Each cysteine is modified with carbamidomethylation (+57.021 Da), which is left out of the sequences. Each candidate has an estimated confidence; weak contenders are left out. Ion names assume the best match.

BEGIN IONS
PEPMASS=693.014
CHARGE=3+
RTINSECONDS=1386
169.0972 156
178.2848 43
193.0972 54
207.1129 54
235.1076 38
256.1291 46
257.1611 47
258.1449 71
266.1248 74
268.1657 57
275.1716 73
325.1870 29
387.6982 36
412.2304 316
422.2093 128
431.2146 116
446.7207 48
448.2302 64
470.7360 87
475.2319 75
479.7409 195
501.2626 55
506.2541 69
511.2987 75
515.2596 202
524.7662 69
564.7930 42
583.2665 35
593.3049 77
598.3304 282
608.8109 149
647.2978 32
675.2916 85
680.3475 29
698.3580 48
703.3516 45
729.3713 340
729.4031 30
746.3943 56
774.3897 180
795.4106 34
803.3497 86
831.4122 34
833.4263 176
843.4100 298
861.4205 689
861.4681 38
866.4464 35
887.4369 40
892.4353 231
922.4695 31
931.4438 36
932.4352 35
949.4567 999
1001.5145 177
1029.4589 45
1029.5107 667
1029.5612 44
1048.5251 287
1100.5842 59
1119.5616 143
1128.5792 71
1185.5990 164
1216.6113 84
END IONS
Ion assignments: y2 +QK 275.1716, y3 +H 412.2304, y4 +V 511.2987, y5 +S 598.3304, y6 +M 729.3713, y7 +Y 892.4353, y7^2+ 446.7207, y8 +G 949.4567, y8^2+ 475.2319, y9 +V 1048.5251, y9^2+ 524.7662, y10 +A 1119.5616, y11 +P 1216.6113, y11^2+ 608.8109, b2 +YA 235.1076, b4 +GR 448.2302, b7 +PAS 703.3516, b8 +A 774.3897, b8^2+ 387.6982, b9 +S 861.4205, b9^2+ 431.2146, b10^2+ +P 479.7409, b11 +A 1029.5107, b11^2+ 515.2596, b12 +V 1128.5792, b12^2+ 564.7930, b13 +G 1185.5990, b13^2+ 593.3049, y2-18 257.1611, y2-17 258.1449, y8-18 931.4438, y8-17 932.4352, b9-18 843.4100, b9-18^2+ 422.2093, b10-18^2+ 470.7360, b11-18^2+ 506.2541, a2 207.1129, a8 746.3943, a9 833.4263, a11 1001.5145, a12 1100.5842, int(PA) 169.0972, int(PAS) 256.1291, int(HQ) 266.1248, int(PAV) 268.1657, int(PAVG) 325.1870
Peptide matches:
1) YAGRPASASPAVGYMSVHQK, confident
Share of listed intensity explained: 90%
Backbone bonds with an ion: 14 of 19
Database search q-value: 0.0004
Source protein: 2-oxoglutarate dehydrogenase E1 component (sucA, P0AFG5)
Location: 901-920
Observed mass: 2076.020 Da
Residues the ladder does not order: Y1-A2, G3-R4, P5-S7, Q19-K20

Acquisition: Organism of origin: Escherichia coli. The study develops and validates false-discovery-rate estimation for protein-protein interactions identified by crosslinking mass spectrometry in E. coli. In this dataset, complexes affinity-purified from E. coli K12 strains with endogenously SPA-tagged RpoB, NusG or YacL were crosslinked with the photoactivatable crosslinker sulfo-SDA. Crosslinked peptides were separated by size exclusion and acquired per fraction in duplicate injections to map the binding site of YacL on RNA polymerase. Experimental condition: run type: fraction series; strain: K12; material: affinity pull-down eluate from cell lysate; genotype: SPA-tagged yacL; treatment: anti-FLAG pull-down, bait YacL; extract: sulfo-SDA crosslinked tryptic peptides, peptide size exclusion fraction; fraction: SEC fraction 09. Digestion of the proteins employed trypsin. Spectra from Orbitrap Fusion Lumos.